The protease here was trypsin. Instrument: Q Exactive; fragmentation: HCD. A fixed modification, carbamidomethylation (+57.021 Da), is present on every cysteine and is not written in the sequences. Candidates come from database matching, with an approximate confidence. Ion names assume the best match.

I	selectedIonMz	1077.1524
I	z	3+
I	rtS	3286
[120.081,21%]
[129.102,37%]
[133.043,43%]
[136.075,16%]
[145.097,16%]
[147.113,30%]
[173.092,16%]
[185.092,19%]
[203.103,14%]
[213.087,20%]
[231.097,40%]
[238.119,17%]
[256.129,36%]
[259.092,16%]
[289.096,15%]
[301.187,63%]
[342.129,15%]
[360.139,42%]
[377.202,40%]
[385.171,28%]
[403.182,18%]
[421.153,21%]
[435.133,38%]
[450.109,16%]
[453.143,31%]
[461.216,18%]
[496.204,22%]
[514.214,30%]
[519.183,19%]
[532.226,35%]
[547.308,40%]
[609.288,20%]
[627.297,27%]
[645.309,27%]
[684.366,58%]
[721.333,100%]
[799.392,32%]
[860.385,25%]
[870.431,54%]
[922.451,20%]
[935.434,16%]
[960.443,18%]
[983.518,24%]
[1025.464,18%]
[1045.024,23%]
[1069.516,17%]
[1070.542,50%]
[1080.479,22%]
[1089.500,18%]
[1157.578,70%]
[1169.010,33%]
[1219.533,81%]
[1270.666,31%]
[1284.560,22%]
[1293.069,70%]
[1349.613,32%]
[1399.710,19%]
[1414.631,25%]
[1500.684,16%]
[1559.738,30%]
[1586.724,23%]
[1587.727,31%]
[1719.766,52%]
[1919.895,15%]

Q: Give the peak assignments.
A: y1 +K = 147.11 | y3 +TE = 377.20 | y5 +GI = 547.31 | y6 +H = 684.37 | y7 +D = 799.39 | y8 +A = 870.43 | y9 +L = 983.52 | y10 +S = 1070.54 | y11 +S = 1157.58 | y12 +L = 1270.67 | y13 +E = 1399.71 | y14 +C = 1559.74 | y15 +C = 1719.77 | y15 2+ = 860.39 | y17 +TV = 1919.90 | y17 2+ = 960.44 | y20 2+ +CQE = 1169.01 | y21 2+ +T = 1219.53 | y22 2+ +F = 1293.07 | y23 2+ +L = 1349.61 | b2 +AT = 173.09 | b4 +TE = 403.18 | b5 +E = 532.23 | b6 +L = 645.31 | y1-H2O = 129.10 | y19-NH3 2+ = 1080.48 | y22-NH3 2+ = 1284.56 | b3-H2O = 256.13 | b4-H2O = 385.17 | b5-H2O = 514.21 | b6-H2O = 627.30 | a2 = 145.10 | internal TT-H2O = 185.09 | internal TT = 203.10 | internal TE-H2O = 213.09 | internal TE = 231.10 | internal EE = 259.09 | internal CQ = 289.10 | internal TEE-H2O = 342.13 | internal TEE = 360.14 | internal CCE = 450.11 | internal TCQE = 519.18 | Imm-F = 120.08 | Imm-C(cam) = 133.04

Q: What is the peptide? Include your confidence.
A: ATTEELFTCQETVCCELSSLADHGITEK
Assignment confidence: 0.99
Likely interfering peptide: EYCISSDDLFSLPYCPGK (2+, m/z 1075.98): y3 = 301.19 | b3 = 453.14 | y4 = 461.22 | y6 = 721.33